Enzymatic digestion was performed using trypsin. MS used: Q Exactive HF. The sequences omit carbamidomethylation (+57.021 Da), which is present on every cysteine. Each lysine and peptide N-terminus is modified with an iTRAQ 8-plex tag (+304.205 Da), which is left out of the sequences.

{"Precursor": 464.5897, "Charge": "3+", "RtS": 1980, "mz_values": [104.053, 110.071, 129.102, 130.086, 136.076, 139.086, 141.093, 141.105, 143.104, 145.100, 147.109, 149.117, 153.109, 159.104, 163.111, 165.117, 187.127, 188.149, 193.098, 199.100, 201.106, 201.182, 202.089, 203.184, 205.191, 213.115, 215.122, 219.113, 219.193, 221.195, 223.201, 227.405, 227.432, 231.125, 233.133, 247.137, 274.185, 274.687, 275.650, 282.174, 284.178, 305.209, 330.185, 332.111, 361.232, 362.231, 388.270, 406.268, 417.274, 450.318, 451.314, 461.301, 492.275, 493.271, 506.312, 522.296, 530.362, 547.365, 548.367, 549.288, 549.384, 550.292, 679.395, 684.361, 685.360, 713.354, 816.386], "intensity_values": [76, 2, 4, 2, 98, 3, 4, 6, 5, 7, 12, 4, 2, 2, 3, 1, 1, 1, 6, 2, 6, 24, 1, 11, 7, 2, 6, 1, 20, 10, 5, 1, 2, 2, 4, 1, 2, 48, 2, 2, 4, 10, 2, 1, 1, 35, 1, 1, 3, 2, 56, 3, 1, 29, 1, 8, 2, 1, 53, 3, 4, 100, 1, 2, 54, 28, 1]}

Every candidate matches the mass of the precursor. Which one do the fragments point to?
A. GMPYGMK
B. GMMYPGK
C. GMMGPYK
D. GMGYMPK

GMGYMPK, candidate D. Match counts for b and y ions: 3 for A, 3 for B, 3 for C and 7 for D.

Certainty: good, 95%
Annotated peaks:
104.053  imm. M
136.076  imm. Y
274.687  y2++
305.209  cleaved tag
362.231  b1+
451.314  y1+
493.271  b2+
522.296  a3+
548.367  y2+
550.292  b3+
685.360  a4+
713.354  b4+